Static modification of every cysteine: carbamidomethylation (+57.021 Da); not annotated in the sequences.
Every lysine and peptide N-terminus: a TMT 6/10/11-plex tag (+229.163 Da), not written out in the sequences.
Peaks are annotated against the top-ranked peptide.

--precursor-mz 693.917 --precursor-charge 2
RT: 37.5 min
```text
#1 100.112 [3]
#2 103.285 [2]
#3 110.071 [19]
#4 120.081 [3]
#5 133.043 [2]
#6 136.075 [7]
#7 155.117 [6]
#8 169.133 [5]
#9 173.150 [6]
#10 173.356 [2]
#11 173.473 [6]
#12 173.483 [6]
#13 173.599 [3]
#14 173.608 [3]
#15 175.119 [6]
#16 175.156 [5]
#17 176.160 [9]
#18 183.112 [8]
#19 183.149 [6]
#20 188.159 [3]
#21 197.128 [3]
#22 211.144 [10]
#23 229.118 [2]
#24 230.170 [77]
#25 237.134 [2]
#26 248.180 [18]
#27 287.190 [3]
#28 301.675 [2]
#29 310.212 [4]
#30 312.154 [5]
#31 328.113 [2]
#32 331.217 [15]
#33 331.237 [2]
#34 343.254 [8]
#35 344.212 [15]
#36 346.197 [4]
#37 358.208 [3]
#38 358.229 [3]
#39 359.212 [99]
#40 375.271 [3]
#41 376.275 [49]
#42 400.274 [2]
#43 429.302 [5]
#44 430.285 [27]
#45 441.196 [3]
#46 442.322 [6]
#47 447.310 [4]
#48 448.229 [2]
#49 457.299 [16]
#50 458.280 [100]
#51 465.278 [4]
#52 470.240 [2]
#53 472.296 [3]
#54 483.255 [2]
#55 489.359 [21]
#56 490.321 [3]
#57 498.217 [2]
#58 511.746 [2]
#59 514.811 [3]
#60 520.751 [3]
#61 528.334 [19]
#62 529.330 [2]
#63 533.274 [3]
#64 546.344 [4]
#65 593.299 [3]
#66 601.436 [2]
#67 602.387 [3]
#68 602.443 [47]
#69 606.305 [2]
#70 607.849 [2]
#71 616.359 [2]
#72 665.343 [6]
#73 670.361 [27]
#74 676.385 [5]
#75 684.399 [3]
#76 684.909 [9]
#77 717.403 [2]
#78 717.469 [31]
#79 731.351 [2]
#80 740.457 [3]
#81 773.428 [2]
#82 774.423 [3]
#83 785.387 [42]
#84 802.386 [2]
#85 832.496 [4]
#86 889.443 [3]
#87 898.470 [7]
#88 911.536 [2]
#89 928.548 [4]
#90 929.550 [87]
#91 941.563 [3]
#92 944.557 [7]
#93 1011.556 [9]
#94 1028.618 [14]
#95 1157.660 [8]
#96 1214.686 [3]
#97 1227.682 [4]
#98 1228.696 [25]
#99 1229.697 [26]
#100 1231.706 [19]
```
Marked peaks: 376.28 y(1), 489.36 y(2), 602.44 y(3), 717.47 y(4), 832.50 y(5), 929.55 y(6), 465.28 y(6)++, 1028.62 y(7), 514.81 y(7)++, 359.21 b(1), 458.28 b(2), 670.36 b(4), 785.39 b(5), 898.47 b(6), 1011.56 b(7), 911.54 y(6)-H2O, 331.22 a(1), 430.29 a(2), 684.91 parent-H2O++, 169.13 int. VP-CO, 197.13 int. VP, 229.12 int. DI, 312.15 int. VPD, 328.11 int. PDD, 441.20 int. PDDI, 230.17 whole tag
Sequence: EVPDDILK
Probability correct: 0.99
Other possibilities: nothing close
Modified residues: only the fixed ones | Share of listed intensity explained: 63% | Bond coverage: 7 of 7

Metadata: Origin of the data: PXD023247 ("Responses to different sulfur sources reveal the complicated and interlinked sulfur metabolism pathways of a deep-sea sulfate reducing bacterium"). The sample was obtained from Oceanidesulfovibrio marinus. Experimental condition: run type: fraction series; strain: CS1; material: cells. The enzyme used for digestion was trypsin. Fragmentation was carried out by HCD, with Q Exactive Plus as the instrument.